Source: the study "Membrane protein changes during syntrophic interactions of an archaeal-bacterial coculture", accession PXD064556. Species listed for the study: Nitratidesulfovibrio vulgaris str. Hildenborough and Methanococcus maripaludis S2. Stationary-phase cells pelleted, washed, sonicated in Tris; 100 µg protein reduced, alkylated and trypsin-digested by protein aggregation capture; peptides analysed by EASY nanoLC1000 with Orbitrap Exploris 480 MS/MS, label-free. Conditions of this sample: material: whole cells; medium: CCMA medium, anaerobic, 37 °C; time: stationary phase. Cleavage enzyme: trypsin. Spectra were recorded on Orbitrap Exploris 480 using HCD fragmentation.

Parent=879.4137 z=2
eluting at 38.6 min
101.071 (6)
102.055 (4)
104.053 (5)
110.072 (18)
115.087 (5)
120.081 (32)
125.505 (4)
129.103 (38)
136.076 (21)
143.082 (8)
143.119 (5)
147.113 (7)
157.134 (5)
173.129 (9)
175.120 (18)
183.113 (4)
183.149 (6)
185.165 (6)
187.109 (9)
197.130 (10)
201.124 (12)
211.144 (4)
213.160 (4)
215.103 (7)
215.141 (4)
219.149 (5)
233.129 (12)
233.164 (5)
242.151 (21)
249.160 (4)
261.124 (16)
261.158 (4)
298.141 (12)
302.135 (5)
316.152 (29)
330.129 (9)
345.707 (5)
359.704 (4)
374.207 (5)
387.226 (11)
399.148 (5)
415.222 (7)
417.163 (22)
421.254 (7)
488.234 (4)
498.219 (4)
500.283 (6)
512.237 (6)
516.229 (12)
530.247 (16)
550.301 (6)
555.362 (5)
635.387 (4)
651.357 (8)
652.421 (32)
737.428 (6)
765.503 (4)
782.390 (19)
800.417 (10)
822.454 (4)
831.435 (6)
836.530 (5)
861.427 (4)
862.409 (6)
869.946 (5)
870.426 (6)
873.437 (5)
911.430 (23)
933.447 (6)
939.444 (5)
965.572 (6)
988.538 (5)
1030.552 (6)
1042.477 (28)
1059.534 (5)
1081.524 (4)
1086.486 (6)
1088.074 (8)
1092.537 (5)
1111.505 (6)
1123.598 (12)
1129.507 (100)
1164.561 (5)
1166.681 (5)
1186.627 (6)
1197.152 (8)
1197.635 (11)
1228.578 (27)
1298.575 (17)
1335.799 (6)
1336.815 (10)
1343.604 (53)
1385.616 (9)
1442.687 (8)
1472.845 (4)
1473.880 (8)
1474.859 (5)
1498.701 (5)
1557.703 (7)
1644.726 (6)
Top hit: ISDVDVSMEMTEFVR
Confidence in the match: near certain
Mods: none
Formula: C74H120N18O27S2
Error: +6.6 ppm
Backbone bonds with an ion: 12 of 14
Source protein: Flagellin (DVU_2082, Q72AB5)
Location: 255-269
Fragment assignments: [(1129.51, "y(9)"), (1343.60, "y(11)"), (120.08, "imm. F"), (316.15, "b(3)"), (1042.48, "y(8)"), (1228.58, "y(10)"), (911.43, "y(7)"), (417.16, "internal SDVD"), (782.39, "y(6)"), (175.12, "y(1)"), (530.25, "b(5)"), (298.14, "b(3)-H2O"), (201.12, "b(2)"), (387.23, "a(4)"), (173.13, "a(2)"), (187.11, "internal VS"), (330.13, "internal DVD"), (215.10, "internal DV"), (421.25, "y(3)"), (415.22, "b(4)"), (1557.70, "y(13)"), (512.24, "b(5)-H2O"), (550.30, "y(4)"), (1644.73, "y(14)"), (1111.51, "y(9)-H2O"), (104.05, "imm. M"), (302.14, "internal SDV"), (102.06, "imm. E"), (183.11, "b(2)-H2O")]
Likely also present: AAVFADTDAEAVHGLTVEALPPVLAR, 3+, precursor 878.47. Ions: b(2) 143.08, b(3) 242.15, y(5) 555.36, y(6) 652.42, y(7) 765.50, y(13) 1335.80